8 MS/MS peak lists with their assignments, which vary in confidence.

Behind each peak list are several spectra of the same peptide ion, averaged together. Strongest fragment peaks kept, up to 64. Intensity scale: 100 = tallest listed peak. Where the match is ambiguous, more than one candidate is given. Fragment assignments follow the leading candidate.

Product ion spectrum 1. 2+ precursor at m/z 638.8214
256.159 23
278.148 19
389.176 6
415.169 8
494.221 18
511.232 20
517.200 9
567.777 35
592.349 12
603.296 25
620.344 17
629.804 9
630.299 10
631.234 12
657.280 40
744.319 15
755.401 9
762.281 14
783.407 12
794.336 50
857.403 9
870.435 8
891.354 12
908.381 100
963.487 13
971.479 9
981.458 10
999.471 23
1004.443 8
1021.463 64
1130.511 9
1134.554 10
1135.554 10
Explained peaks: b3 = 256.159, y2 = 278.148, y3-H2O = 389.176, internal NHY = 415.169, y4 = 494.221, y8 2+ = 511.232, internal HYSE = 517.200, y9 2+ = 567.777, a6 = 592.349, y10 2+ = 603.296, b6 = 620.344, p-H2O 2+ = 629.804, p-NH3 2+ = 630.299, y5 = 657.280, a7 = 755.401, b7 = 783.407, y6 = 794.336, b8 = 870.435, y7-NH3 = 891.354, y7 = 908.381, a9 = 971.479, b9-H2O = 981.458, b9 = 999.471, y8-NH3 = 1004.443, y8 = 1021.463, b10 = 1130.511, y9 = 1134.554, y9 13C = 1135.554
Best hit: AAIINHYSEMK
Probability: 99%
Other contenders: none close
Modified residues: none | Monoisotopic mass: 1275.6282 Da

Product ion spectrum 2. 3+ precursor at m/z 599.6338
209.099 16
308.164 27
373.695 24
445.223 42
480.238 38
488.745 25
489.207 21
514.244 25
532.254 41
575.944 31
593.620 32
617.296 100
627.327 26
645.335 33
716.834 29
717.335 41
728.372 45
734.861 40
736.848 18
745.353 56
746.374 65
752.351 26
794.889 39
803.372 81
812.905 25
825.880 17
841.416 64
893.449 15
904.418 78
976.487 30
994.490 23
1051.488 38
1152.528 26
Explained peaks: b2 = 209.099, b3 = 308.164, b7 2+ = 373.695, b4 = 445.223, y4 = 480.238, b9-H2O 2+ = 488.745, b5-H2O = 514.244, b5 = 532.254, y14 3+ = 575.944, p-H2O 3+ = 593.620, y5 = 617.296, b6-H2O = 627.327, b6 = 645.335, b12 2+ = 716.834, b12 2+ 13C = 717.335, b7-H2O = 728.372, y12-NH3 2+ = 736.848, y12 2+ = 745.353, b7 = 746.374, b13 2+ = 752.351, y13 2+ = 794.889, y6 = 803.372, b14 2+ = 825.880, b8 = 893.449, y7 = 904.418, b9-H2O = 976.487, b9 = 994.490, y8 = 1051.488, y9 = 1152.528
Best hit: AHVHSLTFTWHDAFK
Probability: 99%
Other contenders: none close
Modified residues: none | Monoisotopic mass: 1795.8794 Da

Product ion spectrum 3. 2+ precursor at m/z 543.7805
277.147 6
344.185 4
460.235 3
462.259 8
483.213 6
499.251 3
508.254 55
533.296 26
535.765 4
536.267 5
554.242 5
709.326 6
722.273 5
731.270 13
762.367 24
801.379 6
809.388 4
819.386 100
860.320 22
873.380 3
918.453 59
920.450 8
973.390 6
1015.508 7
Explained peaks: y3-NH3 = 344.185, y4 = 462.259, internal PVGND = 483.213, y10-H2O 2+ = 499.251, y10 2+ = 508.254, y5 = 533.296, b6 = 554.242, y7 = 762.367, y8-H2O = 801.379, y8 = 819.386, y9 = 918.453, y10 = 1015.508
Best hit: APVGNDATVSR
Probability: 99%
Other contenders: none close
Modified residues: none | Monoisotopic mass: 1085.5465 Da

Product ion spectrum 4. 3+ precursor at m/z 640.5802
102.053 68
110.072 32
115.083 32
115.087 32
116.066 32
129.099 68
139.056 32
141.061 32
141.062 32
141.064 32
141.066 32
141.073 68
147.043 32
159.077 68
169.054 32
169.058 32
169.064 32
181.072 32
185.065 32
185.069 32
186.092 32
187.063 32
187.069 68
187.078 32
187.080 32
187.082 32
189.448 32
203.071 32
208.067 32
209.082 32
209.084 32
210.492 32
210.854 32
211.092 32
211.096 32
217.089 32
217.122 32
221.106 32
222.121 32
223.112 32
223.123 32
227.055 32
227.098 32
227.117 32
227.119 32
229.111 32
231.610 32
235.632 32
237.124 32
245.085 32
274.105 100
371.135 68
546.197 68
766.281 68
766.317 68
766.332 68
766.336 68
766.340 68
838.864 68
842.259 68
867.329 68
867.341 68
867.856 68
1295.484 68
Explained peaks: immonium E = 102.053, immonium H = 110.072, a2 = 159.077, b2-H2O = 169.058, b2 = 187.069, b3 = 274.105, y13 2+ = 766.317, y15 2+ = 867.329
Best hit: ADSDAEDDKDSEEHDEL
Probability: 60%
Other contenders: none close

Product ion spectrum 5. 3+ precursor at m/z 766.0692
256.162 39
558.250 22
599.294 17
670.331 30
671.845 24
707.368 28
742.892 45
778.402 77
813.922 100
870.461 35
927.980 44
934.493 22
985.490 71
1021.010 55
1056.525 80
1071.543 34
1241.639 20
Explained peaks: b3 = 256.162, b7 = 670.331, y12 2+ = 671.845, y13 2+ = 707.368, y14 2+ = 742.892, y15 2+ = 778.402, y16 2+ = 813.922, y17 2+ = 870.461, y18 2+ = 927.980, y8 = 934.493, y19 2+ = 985.490, y20 2+ = 1021.010, y21 2+ = 1056.525, y9 = 1071.543, y11 = 1241.639
Best hit: ALAADDLAAAATAVHEFLAIDAR
Probability: 99%
Other contenders: none close
Modified residues: none | Monoisotopic mass: 2295.1859 Da

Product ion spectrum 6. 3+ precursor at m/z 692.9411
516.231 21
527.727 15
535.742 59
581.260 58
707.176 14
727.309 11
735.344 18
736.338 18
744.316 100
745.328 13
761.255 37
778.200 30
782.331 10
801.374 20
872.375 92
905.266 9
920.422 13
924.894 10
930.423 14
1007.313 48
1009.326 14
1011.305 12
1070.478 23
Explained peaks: y8 2+ = 535.742, y4 = 581.260, y5 = 744.316, y5 13C = 745.328, b8 = 761.255, internal PTQYYE = 782.331, y6 = 872.375, b10 = 1007.313, y8 = 1070.478
Best hit: ASAADDDDMDPTQYYENR
Probability: 90%
Other contenders: none close
Modified residues: none | Monoisotopic mass: 2075.8014 Da

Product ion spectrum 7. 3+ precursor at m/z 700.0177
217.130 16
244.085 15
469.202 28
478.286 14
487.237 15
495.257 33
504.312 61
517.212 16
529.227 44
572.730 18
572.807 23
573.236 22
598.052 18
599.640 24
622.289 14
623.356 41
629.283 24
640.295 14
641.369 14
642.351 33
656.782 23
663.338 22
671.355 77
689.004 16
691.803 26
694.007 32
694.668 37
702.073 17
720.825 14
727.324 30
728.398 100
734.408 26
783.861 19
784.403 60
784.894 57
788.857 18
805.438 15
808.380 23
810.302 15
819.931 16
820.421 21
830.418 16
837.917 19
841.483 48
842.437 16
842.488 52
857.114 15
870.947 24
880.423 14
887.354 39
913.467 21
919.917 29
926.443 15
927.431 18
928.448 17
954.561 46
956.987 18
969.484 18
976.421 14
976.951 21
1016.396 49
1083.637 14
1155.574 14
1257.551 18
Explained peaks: internal HPFI = 495.257, y4 = 504.312, b5 = 529.227, b10 2+ = 572.730, b10 2+ 13C = 573.236, y15 3+ = 599.640, y5 = 641.369, p-H2O 3+ = 694.007, b13-NH3 2+ = 720.825, b7 = 727.324, y6 = 728.398, b14-H2O 2+ = 788.857, y7 = 841.483, y7 13C = 842.488, b8 = 887.354, b16 2+ = 919.917, y8 = 954.561, b9 = 1016.396, b11 = 1257.551
Best hit: DADARPTC[Carbamidomethyl]EQLLSHPFIK
Probability: 99%
Other contenders: none close
Modified residues: carbamidomethylation on C8 | Monoisotopic mass: 2097.0313 Da

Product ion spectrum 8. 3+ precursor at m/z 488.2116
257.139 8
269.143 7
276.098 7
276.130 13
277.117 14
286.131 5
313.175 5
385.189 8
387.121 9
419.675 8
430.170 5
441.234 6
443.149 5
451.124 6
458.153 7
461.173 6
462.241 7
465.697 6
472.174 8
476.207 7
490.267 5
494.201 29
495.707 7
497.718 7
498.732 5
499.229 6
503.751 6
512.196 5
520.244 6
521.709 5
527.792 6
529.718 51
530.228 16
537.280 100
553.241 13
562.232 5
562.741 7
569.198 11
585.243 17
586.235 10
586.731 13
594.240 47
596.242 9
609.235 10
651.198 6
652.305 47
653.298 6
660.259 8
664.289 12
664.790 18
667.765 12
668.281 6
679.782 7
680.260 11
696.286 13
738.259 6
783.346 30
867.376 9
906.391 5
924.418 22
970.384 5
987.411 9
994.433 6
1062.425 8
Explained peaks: y4 2+ = 269.143, internal AGM[Oxidation] = 276.098, b3 = 276.130, internal FE = 277.117, internal GM[Oxidation]MD = 451.124, y7 2+ = 465.697, internal MDPQ = 472.174, b5 = 476.207, y8 2+ = 494.201, y9-CH4SO 2+ = 497.718, y9 2+ = 529.718, y9 2+ 13C = 530.228, y4 = 537.280, y10-H2O 2+ = 585.243, y10 2+ = 594.240, y5 = 652.305, y5 13C = 653.298, y12-CH4SO 2+ = 664.289, y12-CH4SO 2+ 13C = 664.790, y11 2+ = 667.765, b7 = 680.260, y12 2+ = 696.286, y6 = 783.346, y8-NH3 = 970.384, y8 = 987.411, y9-CH4SO = 994.433
Best hit: AGFEAGM[Oxidation]MDPQHR
Probability: 98%
Other contenders: none close
Modified residues: oxidation on M7 | Monoisotopic mass: 1461.6129 Da

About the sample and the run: The sample was obtained from Zea mays. Tandem mass spectra were obtained by CID.